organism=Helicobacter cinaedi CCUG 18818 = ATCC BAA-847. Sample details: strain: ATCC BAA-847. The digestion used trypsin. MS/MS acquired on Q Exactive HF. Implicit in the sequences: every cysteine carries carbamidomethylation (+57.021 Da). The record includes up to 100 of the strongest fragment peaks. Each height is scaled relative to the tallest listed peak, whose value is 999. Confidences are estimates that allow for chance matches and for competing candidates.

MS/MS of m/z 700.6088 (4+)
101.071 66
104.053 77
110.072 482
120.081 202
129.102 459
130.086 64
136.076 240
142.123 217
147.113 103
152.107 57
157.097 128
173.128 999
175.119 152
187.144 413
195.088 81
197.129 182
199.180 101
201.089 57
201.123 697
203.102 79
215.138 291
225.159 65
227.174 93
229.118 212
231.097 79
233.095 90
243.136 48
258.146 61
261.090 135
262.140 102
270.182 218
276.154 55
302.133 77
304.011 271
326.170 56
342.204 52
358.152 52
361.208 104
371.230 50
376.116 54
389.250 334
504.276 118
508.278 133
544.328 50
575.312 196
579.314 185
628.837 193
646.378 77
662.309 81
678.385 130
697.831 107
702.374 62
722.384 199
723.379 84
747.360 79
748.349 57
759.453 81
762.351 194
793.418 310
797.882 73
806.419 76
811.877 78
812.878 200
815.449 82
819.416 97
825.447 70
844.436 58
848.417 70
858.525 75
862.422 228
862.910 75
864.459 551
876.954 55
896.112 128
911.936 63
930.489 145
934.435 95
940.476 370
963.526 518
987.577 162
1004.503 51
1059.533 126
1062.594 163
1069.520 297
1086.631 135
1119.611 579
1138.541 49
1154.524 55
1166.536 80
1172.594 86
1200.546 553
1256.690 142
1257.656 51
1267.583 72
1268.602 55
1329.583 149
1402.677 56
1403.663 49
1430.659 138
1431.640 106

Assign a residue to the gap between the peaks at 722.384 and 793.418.
Observed difference: 71.034. Matching residue: alanine (A). Residue mass: 71.037.

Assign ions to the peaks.
175.119: y1; 389.250: y3; 504.276: y4; 575.312: y5; 722.384: y6; 793.418: y7; 864.459: y8; 963.526: y9; 1062.594: y10; 1119.611: y11; 628.837: y12++; 876.954: y16++; 819.416: y22+++; 862.422: y23+++; 896.112: y24+++; 215.138: b2; 1267.583: b11; 197.129: b2-H2O; 326.170: b3-H2O; 187.144: a2; 270.182: internal VVA; 302.133: internal TEA; 358.152: internal YHG; 110.072: imm. H; 120.081: imm. F; 136.076: imm. Y

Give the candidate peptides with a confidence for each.
ITEAVFDRN[Deamidated]GYLYHGVVAAFADTLR (fairly high)

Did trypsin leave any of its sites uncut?
Uncut after R8; total 1.

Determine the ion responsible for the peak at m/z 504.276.
That peak, m/z 504.276, is y4: the last 4 residues (DTLR), charge 1+.

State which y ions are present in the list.
y1, y3, y4, y5, y6, y7, y8, y9, y10, y11, y12, y16, y22, y23 and y24.

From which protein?
Large ribosomal subunit protein uL18 (rplR, A0AAI8MM60), residues 88 to 112.